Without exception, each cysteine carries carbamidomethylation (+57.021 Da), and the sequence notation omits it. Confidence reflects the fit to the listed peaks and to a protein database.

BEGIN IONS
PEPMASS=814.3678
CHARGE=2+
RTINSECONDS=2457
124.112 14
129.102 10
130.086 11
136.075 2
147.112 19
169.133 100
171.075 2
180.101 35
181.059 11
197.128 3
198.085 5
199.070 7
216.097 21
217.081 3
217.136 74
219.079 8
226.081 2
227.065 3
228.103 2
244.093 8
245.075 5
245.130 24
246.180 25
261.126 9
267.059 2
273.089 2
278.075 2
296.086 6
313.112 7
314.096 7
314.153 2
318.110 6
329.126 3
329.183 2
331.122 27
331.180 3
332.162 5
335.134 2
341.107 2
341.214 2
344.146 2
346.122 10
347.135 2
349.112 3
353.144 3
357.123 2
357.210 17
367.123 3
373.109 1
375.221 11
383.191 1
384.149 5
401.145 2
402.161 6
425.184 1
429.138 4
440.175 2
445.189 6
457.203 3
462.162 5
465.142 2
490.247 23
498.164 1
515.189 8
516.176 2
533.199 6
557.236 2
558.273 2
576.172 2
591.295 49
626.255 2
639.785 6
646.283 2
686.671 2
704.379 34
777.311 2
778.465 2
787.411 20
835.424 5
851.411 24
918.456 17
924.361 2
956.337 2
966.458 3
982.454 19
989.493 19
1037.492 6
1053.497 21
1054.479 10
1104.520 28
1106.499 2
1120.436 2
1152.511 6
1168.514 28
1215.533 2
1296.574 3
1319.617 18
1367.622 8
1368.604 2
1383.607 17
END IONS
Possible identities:
* IMSQDAMM(ox)ITDEVK | 75%
* IMSQDAM(ox)MITDEVK | 20%
The site of the modification is ambiguous.
Taxon: Homo sapiens
Observed mass: 1626.721 Da
Fragment matches, taking the likeliest candidate:
ion	m/z
y1	147.112
y2	246.180
y3	375.221
y4	490.247
y5	591.295
y6	704.379
y7	851.411
y8	982.454
y9	1053.497
y10	1168.514
y11	1296.574
y12	1383.607
b2	245.130
b3	332.162
b6	646.283
b8	924.361
y1-H2O	129.102
y1-NH3	130.086
y3-H2O	357.210
y7-CH4SO	787.411
y8-CH4SO	918.456
y9-CH4SO	989.493
y10-CH4SO	1104.520
y11-H2O++	639.785
b3-H2O	314.153
b5-H2O	557.236
a2	217.136
internal-SQ-H2O	198.085
internal-TD-H2O	199.070
internal-SQ	216.097
internal-TD	217.081
internal-MS	219.079
internal-DE-H2O	227.065
internal-QD	244.093
internal-DE	245.075
internal-M(ox)I	261.126
internal-SQD-H2O	313.112
internal-DAM	318.110
internal-MSQ-H2O	329.126
internal-SQD	331.122
internal-DEV	344.146
internal-TDE	346.122
internal-MSQ	347.135
internal-SQDA	402.161
internal-TDEV	445.189
internal-MSQD	462.162
internal-DAMM(ox)	465.142

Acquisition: The sample is from Homo sapiens. Cleavage enzyme: trypsin. Frag. method: HCD.